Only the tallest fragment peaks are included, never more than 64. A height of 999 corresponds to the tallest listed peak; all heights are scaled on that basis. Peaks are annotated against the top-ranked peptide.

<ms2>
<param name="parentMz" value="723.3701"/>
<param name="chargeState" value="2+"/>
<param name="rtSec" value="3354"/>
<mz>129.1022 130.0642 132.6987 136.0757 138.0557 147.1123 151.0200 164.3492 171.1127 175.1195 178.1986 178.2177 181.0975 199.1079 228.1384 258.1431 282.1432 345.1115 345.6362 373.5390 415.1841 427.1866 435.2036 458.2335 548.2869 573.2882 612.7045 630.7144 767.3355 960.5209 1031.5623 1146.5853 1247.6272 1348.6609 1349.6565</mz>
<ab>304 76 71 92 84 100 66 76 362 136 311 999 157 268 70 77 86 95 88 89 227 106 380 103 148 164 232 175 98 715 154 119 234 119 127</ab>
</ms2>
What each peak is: y1+ +K = 147.1123 | y3+ +C[Carbamidomethyl]Q = 435.2036 | y4+ +I = 548.2869 | y8+ = 960.5209 | y9+ +A = 1031.5623 | y10+ +D = 1146.5853 | y11+ +T = 1247.6272 | b2+ +PT = 199.1079 | b4+ +TD = 415.1841 | y1-H2O+ = 129.1022 | y2-NH3+ = 258.1431 | b2-H2O+ = 181.0975 | b3-H2O+ = 282.1432 | a2+ = 171.1127
Candidate: PTTDAPTTLIC[Carbamidomethyl]QK
Match probability: 99%
Modified residues: carbamidomethylation on C11 | Molecular formula: C61H104N16O22S | Calculated mass: 1444.7232 Da | Error: +1.7 ppm | Bonds covered: 7 of 12 | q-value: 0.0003 | Measured neutral mass: 1444.726 Da

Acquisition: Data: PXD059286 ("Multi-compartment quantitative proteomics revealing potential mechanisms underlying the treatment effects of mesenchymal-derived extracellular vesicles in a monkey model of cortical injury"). Source species: Macaca mulatta. Sample conditions: material: depleted plasma; health: cortical injury of primary motor cortex; time: 14 days after injury (before second infusion). Digestion protease: trypsin. The measurements used Orbitrap Fusion Lumos as the mass spectrometer and HCD for fragmentation.